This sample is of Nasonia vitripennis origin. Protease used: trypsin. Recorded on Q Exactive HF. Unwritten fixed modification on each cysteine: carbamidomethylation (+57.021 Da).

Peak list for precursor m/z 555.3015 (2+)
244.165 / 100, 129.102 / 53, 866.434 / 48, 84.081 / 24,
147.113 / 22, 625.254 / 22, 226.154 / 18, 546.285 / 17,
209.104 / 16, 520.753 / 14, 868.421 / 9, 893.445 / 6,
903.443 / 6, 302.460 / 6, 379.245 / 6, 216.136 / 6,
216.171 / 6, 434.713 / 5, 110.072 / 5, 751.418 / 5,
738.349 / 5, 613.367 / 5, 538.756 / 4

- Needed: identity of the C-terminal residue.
  Lysine, i.e. K.

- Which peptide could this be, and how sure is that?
  * KLHGSIDDPK (99%)

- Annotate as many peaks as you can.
  m/z 84.08: imm. K-17
m/z 110.07: imm. H
m/z 129.10: y1-18
m/z 147.11: y1
m/z 226.15: y2-18
m/z 244.17: y2
m/z 379.25: b3
m/z 434.71: y8(2+)
m/z 546.29: precursor-18(2+)
m/z 751.42: b7
m/z 866.43: b8
m/z 868.42: y8

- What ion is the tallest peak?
  The peak at m/z 244.165 comes from y2, that is, the last 2 residues (PK), charge 1+.

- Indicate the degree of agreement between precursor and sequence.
  Theory gives m/z 555.3011; the error is then +0.7 ppm.

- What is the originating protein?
  MICOS complex subunit MIC60 (100123668, A0A7M7LUE4), residues 308 to 317.

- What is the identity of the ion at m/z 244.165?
  At m/z 244.165: y2, corresponding to the last 2 residues (PK), charge 1+.